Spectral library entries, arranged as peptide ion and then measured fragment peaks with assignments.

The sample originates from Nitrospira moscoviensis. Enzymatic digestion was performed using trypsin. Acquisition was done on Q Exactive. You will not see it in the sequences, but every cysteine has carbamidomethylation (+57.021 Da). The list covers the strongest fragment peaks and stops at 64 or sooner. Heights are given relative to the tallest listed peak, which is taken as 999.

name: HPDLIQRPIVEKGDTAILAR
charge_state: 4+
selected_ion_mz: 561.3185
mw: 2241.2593
moz: [158.091, 169.132, 175.118, 183.149, 185.091, 199.106, 203.102, 213.086, 231.096, 233.164, 234.121, 235.119, 240.132, 244.163, 246.156, 258.144, 262.117, 277.119, 326.171, 332.134, 359.239, 362.209, 392.163, 407.703, 418.203, 467.273, 470.355, 472.323, 498.244, 498.710, 503.318, 511.259, 517.272, 543.362, 573.334, 576.319, 630.350, 640.857, 644.407, 649.323, 649.861, 670.385, 686.394, 687.434, 698.394, 703.075, 713.391, 759.441, 762.407, 787.460, 788.462, 799.446, 799.953, 816.452, 850.509, 852.438, 858.501, 860.478, 893.446, 947.560, 952.483, 1008.558, 1073.579, 1881.429]
ab: [216, 198, 941, 186, 461, 244, 633, 554, 577, 594, 925, 531, 400, 253, 686, 218, 290, 235, 430, 217, 437, 185, 285, 181, 295, 233, 195, 999, 210, 198, 267, 583, 320, 517, 197, 203, 239, 415, 634, 471, 252, 189, 225, 340, 263, 217, 425, 246, 303, 191, 267, 187, 218, 887, 199, 199, 367, 239, 582, 413, 209, 187, 217, 219]
ion: ["y1-NH3", null, "y1", null, null, null, null, null, null, null, null, "b2", null, null, "y2", null, null, null, "internal-PDL", "b3-H2O", "y3", null, null, null, null, null, null, "y4", null, null, null, null, null, "y5", null, "b5", null, "b11-H2O²⁺", "y6", null, "b11²⁺", null, null, null, null, null, null, "y7", null, null, null, "y8-NH3", null, "y8", null, null, null, "b7", null, null, null, null, "y10", null]
Reliability: firm

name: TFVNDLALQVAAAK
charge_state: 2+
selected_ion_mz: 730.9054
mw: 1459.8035
moz: [101.071, 110.071, 120.080, 128.070, 129.102, 130.065, 130.086, 136.075, 147.112, 157.133, 159.091, 169.096, 171.113, 175.118, 176.106, 177.101, 185.128, 185.164, 200.139, 201.122, 205.096, 214.118, 218.149, 219.148, 221.127, 221.873, 227.102, 228.133, 230.076, 233.163, 242.148, 247.142, 249.122, 261.159, 289.185, 299.171, 300.154, 313.185, 329.144, 343.160, 348.190, 353.181, 360.223, 397.169, 412.253, 414.196, 424.215, 459.291, 483.289, 554.325, 570.320, 587.346, 700.430, 754.401, 771.466, 783.499, 784.499, 836.204, 847.464, 884.551, 999.572, 1113.619, 1114.605, 1212.688]
ab: [105, 95, 350, 35, 150, 31, 40, 47, 85, 58, 25, 37, 26, 63, 35, 91, 59, 29, 30, 34, 22, 55, 79, 71, 999, 22, 27, 38, 53, 25, 75, 30, 643, 31, 91, 23, 44, 71, 100, 64, 51, 29, 142, 24, 40, 58, 35, 92, 38, 31, 24, 89, 99, 26, 157, 26, 36, 23, 24, 65, 49, 110, 59, 68]
ion: ["imm Q", null, "imm F", null, "y1-H2O", null, "y1-NH3", null, "y1", "internal-LA-CO", null, null, "internal-VA", null, null, null, "internal-LA", null, "y2-H2O", "y2-NH3", null, "internal-VN", "y2", "internal-FV-CO", "a2", null, null, "internal-QV", "internal-ND", null, "internal-LQ", "internal-FV", "b2", null, "y3", "internal-QVA", "internal-DLA", "internal-ALQ", "internal-VND", "internal-NDL", "b3", null, "y4", null, "internal-ALQV", "internal-NDLA", null, "y5", null, null, "y6-NH3", "y6", "y7", null, "y8", null, null, null, null, "y9", "y10", "y11", null, "y12"]
Reliability: firm